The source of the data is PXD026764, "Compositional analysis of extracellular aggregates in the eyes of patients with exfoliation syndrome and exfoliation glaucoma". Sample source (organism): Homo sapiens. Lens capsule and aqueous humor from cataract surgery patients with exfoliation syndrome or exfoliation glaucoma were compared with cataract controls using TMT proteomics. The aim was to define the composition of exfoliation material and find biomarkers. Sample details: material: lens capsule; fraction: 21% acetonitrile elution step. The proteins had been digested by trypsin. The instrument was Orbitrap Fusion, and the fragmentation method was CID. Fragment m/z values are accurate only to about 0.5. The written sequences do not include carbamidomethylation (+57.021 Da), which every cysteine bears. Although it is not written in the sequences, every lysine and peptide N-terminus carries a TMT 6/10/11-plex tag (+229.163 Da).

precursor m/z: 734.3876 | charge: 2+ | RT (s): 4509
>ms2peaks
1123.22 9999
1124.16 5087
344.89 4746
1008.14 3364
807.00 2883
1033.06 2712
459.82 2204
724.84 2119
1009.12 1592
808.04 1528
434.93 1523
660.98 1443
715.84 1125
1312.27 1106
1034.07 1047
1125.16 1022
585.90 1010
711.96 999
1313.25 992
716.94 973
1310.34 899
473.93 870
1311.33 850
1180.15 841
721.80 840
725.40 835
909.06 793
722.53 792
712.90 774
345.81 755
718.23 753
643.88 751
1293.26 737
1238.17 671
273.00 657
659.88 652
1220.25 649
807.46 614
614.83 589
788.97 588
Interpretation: DDVTFPEFLR
Confidence: 99%
Competing matches: nothing close
Chemical formula: C65[13C]4H103N14[15N]O20
Mass error: -0.1 ppm
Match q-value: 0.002
Protein: Carbohydrate sulfotransferase 14 (CHST14, Q8NCH0)
Species: Homo sapiens
Neutral mass: 1466.761 Da
Cleavage: one end was not made by the enzyme
Identified fragments:
y9	1123.22
y9 isotope	1124.16
b1	344.89
y8	1008.14
b5	807.00
b7	1033.06
b2	459.82
y8 isotope	1009.12
y6	808.04
y3	434.93
y5	660.98
b7 isotope	1034.07
b8	1180.15
y7	909.06
y5-NH3	643.88
b9	1293.26
b4	659.88
b5-H2O	788.97